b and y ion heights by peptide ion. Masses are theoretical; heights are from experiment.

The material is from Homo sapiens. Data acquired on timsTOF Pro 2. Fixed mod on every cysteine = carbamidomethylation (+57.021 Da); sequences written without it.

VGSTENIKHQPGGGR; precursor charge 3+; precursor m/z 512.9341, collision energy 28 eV
	286.15	0.432 <y6++>
	346.18	0.378 <y4+>
	354.68	0.338 <y7++>
	443.24	1.000 <y5+>
	532.29	0.595 <y10++>
	547.78	0.419 <b10++>
	571.29	0.622 <y6+>
	596.81	0.703 <y11++>
	690.85	0.324 <y13++>
	708.35	0.824 <y7+>
	719.36	0.892 <y14++>
	836.45	0.473 <y8+>
	949.53	0.149 <y9+>

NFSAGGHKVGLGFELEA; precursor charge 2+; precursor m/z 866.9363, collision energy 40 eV
	332.18	0.965 <y3+>
	420.19	0.895 <b4+>
	461.22	0.737 <y4+>
	477.21	0.193 <b5+>
	608.29	0.175 <y5+>
	665.31	0.877 <y6+>
	671.29	0.211 <b7+>
	835.42	0.368 <y8+>
	898.45	0.456 <b9+>
	934.49	0.825 <y9+>
	955.47	0.193 <b10+>
	1068.56	0.614 <b11+>
	1125.58	1.000 <b12+>
	1256.66	0.702 <y12+>
	1313.68	0.386 <y13+>
	1384.72	0.491 <y14+>
	1401.69	0.386 <b14+>
	1471.75	0.175 <y15+>

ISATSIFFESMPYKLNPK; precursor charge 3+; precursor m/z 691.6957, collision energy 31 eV
	244.17	0.721 <y2+>
	272.16	0.426 <b3+>
	358.21	0.508 <y3+>
	373.21	0.328 <b4+>
	430.26	0.164 <y7++>
	460.24	0.869 <b5+>
	471.29	0.836 <y4+>
	539.29	0.885 <y9++>
	573.32	0.377 <b6+>
	677.35	0.361 <y11++>
	750.88	0.820 <y12++>
	762.45	0.672 <y6+>
	807.42	1.000 <y13++>
	850.94	0.836 <y14++>
	859.50	0.853 <y7+>
	901.46	0.443 <y15++>
	936.98	0.902 <y16++>
	980.50	0.918 <y17++>
	990.54	0.197 <y8+>
	1077.58	0.475 <y9+>
	1206.62	0.361 <y10+>
	1353.69	0.410 <y11+>
	1500.76	0.623 <y12+>
	1602.79	0.180 <b14+>

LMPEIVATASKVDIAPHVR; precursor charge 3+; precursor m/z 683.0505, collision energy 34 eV
	508.30	1.000 <y4+>
	561.32	0.492 <y10++>
	579.34	0.683 <y5+>
	647.37	0.325 <y12++>
	682.89	0.556 <y13++>
	683.38	0.310 <b6+>
	692.42	0.222 <y6+>
	732.42	0.413 <y14++>
	788.96	0.270 <y15++>
	807.45	0.222 <y7+>
	853.48	0.310 <y16++>
	902.01	0.556 <y17++>
	906.52	0.167 <y8+>
	926.50	0.079 <b9+>
	1013.53	0.095 <b10+>
	1034.61	0.175 <y9+>
	1121.64	0.580 <y10+>
	1192.68	0.349 <y11+>
	1293.73	0.079 <y12+>
	1355.72	0.079 <b13+>
	1364.76	0.373 <y13+>
	1576.92	0.357 <y15+>

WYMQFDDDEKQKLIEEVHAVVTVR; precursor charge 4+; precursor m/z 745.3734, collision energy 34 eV
	350.15	0.807 <b2+>
	375.24	0.266 <y3+>
	391.24	0.679 <y7++>
	440.77	1.000 <y8++>
	474.30	0.422 <y4+>
	481.19	0.523 <b3+>
	573.37	0.376 <y5+>
	644.41	0.514 <y6+>
	746.95	0.440 <y13++>
	781.47	0.477 <y7+>
	810.98	0.193 <y14++>
	875.02	0.495 <y15++>
	880.54	0.339 <y8+>
	939.54	0.284 <y16++>
	1009.58	0.514 <y9+>
	1054.57	0.330 <y18++>
	1099.51	0.119 <b17++>
	1185.62	0.431 <y20++>
	1251.71	0.092 <y11+>
	1364.79	0.092 <y12+>